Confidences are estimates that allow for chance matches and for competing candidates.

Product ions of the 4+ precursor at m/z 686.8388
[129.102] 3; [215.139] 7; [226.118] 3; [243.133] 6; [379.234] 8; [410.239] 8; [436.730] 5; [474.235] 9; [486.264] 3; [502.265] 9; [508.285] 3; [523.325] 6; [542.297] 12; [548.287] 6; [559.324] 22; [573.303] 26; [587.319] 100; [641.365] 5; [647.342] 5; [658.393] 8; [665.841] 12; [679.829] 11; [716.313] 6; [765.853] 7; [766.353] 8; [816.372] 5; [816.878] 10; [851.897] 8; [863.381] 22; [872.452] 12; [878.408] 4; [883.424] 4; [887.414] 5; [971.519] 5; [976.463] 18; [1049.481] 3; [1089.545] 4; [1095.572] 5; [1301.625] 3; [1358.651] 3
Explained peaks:
* 716.313 = y5
* 863.381 = y6 +F
* 976.463 = y7 +I
* 1089.545 = y8 +I
* 1301.625 = y10 +PD
* 1358.651 = y11 +G
* 679.829 = y11++
* 765.853 = y13++ +GD
* 816.372 = y14++ +T
* 851.897 = y15++ +A
* 887.414 = y16++ +A
* 243.133 = b2 +LE
* 647.342 = b5 +EKF
* 872.452 = b7 +PQ
* 436.730 = b7++
* 971.519 = b8 +V
* 486.264 = b8++
* 878.408 = y16-H2O++
* 215.139 = a2
* 502.265 = internal EKFP
* 766.353 = y13++ M+1
* 816.878 = y14++ M+1
Likeliest peptide: LEEKFPQVAATGDGPDIIFW[Dioxidation]AHDR
Posterior probability: 85%
Next best: -
Mods: dioxidation on W20; Elemental formula: C124H182N32O39; Error: +0.7 ppm; Bonds covered: 13 of 23; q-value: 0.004; Source protein: Maltose/maltodextrin-binding periplasmic protein (malE, P0AEX9); Order not fixed by the main ion series: L1-E2, E3-F5, P6-Q7, G12-D13, P15-D16, W20-R24

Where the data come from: The sample was sourced from Homo sapiens. Sample details: material: recombinant DNMT3A1 (1-427) in complex with H3Kc36me2 nucleosomes; treatment: EDC/sulfo-NHS cross-linking; extract: gel bands above DNMT3A1 1-427, tryptic digest. The protease here was trypsin. Tandem mass spectra were obtained on Orbitrap Fusion Lumos.